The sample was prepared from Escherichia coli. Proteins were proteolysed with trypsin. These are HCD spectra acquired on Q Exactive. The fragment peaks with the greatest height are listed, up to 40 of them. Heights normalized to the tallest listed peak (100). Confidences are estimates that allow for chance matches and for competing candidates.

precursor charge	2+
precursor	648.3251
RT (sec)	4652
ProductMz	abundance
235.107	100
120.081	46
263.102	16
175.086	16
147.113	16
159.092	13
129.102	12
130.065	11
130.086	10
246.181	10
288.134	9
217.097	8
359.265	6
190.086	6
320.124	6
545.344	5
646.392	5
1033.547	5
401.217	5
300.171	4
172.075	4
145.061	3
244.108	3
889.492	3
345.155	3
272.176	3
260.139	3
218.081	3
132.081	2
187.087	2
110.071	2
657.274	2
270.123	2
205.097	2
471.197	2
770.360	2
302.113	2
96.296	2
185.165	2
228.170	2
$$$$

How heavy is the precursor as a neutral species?
1294.636 Da, the result of (m/z minus 1.00728) times 2.

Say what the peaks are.
120.081 imm F, 129.102 y(1)-H2O, 130.086 y(1)-NH3, 145.061 internal-GS, 147.113 y(1), 159.092 imm W, 205.097 internal-FG, 228.170 y(2)-H2O, 235.107 a(2), 244.108 internal-GW, 246.181 y(2), 260.139 internal-WT-CO, 263.102 b(2), 270.123 internal-WT-H2O, 272.176 internal-WL-CO, 288.134 internal-WT, 300.171 internal-WL, 302.113 b(3)-H2O, 320.124 b(3), 345.155 internal-GWT, 359.265 y(3), 401.217 internal-TWL, 545.344 y(4), 646.392 y(5), 889.492 y(7), 1033.547 y(9)

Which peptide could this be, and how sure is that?
N[Deamidated]FGSGWTWLVK
Match probability: 0.99

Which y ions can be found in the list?
y1, y2, y3, y4, y5, y7 and y9.

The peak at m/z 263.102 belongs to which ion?
The m/z 263.102 peak is b(2), meaning the first 2 residues (NF), charge 1+.